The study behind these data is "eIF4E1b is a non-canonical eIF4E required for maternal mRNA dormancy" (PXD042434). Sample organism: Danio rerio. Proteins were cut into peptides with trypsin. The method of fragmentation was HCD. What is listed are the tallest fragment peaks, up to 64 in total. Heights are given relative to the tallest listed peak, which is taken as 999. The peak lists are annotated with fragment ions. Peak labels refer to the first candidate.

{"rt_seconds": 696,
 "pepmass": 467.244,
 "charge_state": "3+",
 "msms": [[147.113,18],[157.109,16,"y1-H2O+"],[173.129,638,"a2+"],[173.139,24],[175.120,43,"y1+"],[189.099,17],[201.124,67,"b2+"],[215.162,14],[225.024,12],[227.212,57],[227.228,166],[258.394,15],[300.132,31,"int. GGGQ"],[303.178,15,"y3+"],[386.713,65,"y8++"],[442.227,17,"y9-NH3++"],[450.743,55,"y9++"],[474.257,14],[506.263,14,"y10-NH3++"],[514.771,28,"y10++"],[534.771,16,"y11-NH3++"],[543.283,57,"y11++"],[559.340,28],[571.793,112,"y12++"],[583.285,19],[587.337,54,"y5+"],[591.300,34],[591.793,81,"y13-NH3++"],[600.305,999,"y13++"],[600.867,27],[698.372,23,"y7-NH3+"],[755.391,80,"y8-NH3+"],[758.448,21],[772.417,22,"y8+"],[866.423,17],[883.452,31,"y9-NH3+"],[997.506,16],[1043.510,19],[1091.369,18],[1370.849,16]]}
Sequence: SLGGGQQGGAQRGAR, 99%
Mods: none
Elemental formula: C54H94N24O20
Theoretical neutral mass: 1398.7076 Da
Bonds covered: 9 of 14
Source protein: Zgc:55673 protein (lsm14b, A8E580)
Location: 174-188
Residues the ladder does not order: S1-L2, G8-A10, Q11-R12, G13-A14